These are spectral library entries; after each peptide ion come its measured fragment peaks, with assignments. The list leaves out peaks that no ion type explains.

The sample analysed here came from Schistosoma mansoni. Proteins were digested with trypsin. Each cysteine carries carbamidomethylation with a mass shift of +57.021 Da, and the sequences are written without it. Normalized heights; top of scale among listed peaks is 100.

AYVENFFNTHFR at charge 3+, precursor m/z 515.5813
136.075[100] imm(Y)
120.081[80] imm(F)
207.113[39] a2+
110.071[32] imm(H)
175.119[29] y1+
201.123[25] int VE-CO
821.404[21] y6+
674.336[19] y5+
229.118[11] int VE
235.107[11] b2+
560.293[10] y4+
968.474[10] y7+
244.092[8] int EN
322.187[8] y2+
657.312[6] y5-NH3+
226.082[5] int EN-H2O
804.378[4] y6-NH3+
P(correct): 99%

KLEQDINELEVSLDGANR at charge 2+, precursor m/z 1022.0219
417.219[100] y4+
175.119[54] y1+
1316.646[50] y12+
1202.594[45] y11+
1544.740[42] y14+
831.423[34] y8+
732.364[33] y7+
1073.556[32] y10+
960.484[28] y9+
1429.715[22] y13+
614.316[20] b5+
353.218[18] b3-H2O+
1801.858[17] y16+
244.092[16] int DGA
645.331[13] y6+
P(correct): 99%

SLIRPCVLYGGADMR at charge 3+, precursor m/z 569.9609
136.076[100] imm(Y)
306.159[99] y2+
769.330[91] y7+
606.267[86] y6+
798.464[78] a7+
826.460[69] b7+
939.547[65] b8+
911.552[57] a8+
173.129[49] a2+
727.390[45] b6+
201.123[40] b2+
175.119[20] y1+
549.245[17] y5+
882.414[12] y8+
470.310[7] b4+
289.134[7] y2-NH3+
199.180[6] int LI-CO
227.175[5] int LI
754.382[5] y13++
258.090[5] int PC
158.092[4] y1-NH3+
699.399[4] a6+
421.186[4] y3+
357.159[4] int PCV
527.276[4] int IRPC
278.114[4] int YGG
492.223[3] y4+
P(correct): 99%

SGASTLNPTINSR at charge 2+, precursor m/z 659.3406
687.377[100] y6+
801.424[61] y7+
914.508[21] y8+
216.098[15] b3+
175.119[14] y1+
145.061[10] b2+
112.087[6] imm(R-NH3)
P(correct): 99%